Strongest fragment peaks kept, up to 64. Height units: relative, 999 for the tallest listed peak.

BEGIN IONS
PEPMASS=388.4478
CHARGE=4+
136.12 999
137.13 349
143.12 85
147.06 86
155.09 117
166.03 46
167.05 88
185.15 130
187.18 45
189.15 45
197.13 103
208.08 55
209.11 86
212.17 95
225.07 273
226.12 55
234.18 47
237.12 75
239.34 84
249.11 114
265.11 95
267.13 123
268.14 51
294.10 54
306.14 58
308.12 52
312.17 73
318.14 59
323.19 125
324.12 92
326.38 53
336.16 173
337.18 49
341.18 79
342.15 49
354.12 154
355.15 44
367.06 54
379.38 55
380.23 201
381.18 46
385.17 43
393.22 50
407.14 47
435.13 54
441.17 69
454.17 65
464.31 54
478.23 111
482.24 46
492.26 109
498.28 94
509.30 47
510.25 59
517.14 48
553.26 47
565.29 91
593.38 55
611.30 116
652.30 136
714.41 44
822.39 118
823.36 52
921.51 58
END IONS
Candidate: IYESHVGISSHEGK[Label:13C(6)15N(2)] - very strong
Monoisotopic mass: 1549.7616 Da; Error: +0.3 ppm; Explained intensity: 33%; Backbone bonds with an ion: 8 of 13; From protein: 1,4-alpha-glucan-branching enzyme (GBE1, Q04446); Taxon: Homo sapiens
Peak assignments: 136.12 (immonium Y), 652.30 (y6), 323.19 (y3-H2O), 822.39 (y8), 155.09 (y1), 249.11 (a2), 478.23 (y4), 212.17 (y2), 565.29 (y5), 341.18 (y3), 921.51 (y9), 823.36 (y8 M+1)

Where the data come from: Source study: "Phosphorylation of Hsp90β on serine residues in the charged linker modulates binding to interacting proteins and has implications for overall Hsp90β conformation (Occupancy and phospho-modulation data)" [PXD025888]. Sample source (organism): Homo sapiens. Instrument | Orbitrap Fusion. MS2 resolution: low (0.5 m/z tolerance).